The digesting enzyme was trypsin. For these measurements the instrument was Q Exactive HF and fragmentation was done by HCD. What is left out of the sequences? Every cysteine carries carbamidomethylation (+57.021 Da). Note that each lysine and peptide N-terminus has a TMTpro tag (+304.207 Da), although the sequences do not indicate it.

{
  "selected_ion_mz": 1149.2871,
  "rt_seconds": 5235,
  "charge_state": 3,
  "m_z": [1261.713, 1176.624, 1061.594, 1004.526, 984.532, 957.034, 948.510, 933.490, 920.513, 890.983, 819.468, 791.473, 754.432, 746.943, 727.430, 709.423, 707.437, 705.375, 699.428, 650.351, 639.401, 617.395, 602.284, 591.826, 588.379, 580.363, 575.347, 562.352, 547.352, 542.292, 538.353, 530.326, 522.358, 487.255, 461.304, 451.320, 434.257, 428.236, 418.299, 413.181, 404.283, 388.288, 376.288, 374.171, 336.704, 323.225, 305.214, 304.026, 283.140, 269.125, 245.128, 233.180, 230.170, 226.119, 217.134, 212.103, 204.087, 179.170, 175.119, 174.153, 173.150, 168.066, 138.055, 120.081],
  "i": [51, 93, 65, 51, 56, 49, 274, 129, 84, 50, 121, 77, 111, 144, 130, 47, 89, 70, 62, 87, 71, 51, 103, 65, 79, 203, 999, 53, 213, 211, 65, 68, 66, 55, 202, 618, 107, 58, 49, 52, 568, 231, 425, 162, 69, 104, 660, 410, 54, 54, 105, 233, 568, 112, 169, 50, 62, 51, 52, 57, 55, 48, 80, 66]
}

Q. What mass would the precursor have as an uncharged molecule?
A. Multiplying (m/z − 1.00728) by 3 gives a neutral mass of 3444.839 Da.

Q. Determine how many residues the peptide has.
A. It has 22 residues.

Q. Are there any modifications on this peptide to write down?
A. The answer is no.

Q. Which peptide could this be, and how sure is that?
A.
1. VGNPFELDTQQGPQVDKEQFEK, probability 0.99

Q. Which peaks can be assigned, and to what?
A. 575.347 -> b3, 305.214 -> whole tag, 451.320 -> y1, 404.283 -> b1, 376.288 -> a1, 948.510 -> b6, 547.352 -> a3, 580.363 -> y2, 461.304 -> b2, 217.134 -> PF-CO internal, 374.171 -> PFE internal, 727.430 -> y3, 819.468 -> b5, 226.119 -> PQ internal, 245.128 -> PF internal, 602.284 -> PFELD internal, 1176.624 -> b8, 920.513 -> a6, 791.473 -> a5, 120.081 -> F immonium, 1061.594 -> b7, 984.532 -> y5, 487.255 -> PFEL internal, 283.140 -> QGP internal, 269.125 -> GNP internal, 562.352 -> y2-H2O, 212.103 -> NP internal, 957.034 -> y11++, 709.423 -> y3-H2O

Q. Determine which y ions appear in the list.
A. y1, y2, y3, y5 and y11.

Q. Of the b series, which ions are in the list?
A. b1, b2, b3, b5, b6, b7 and b8.

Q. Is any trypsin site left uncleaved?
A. 1 altogether: after K17.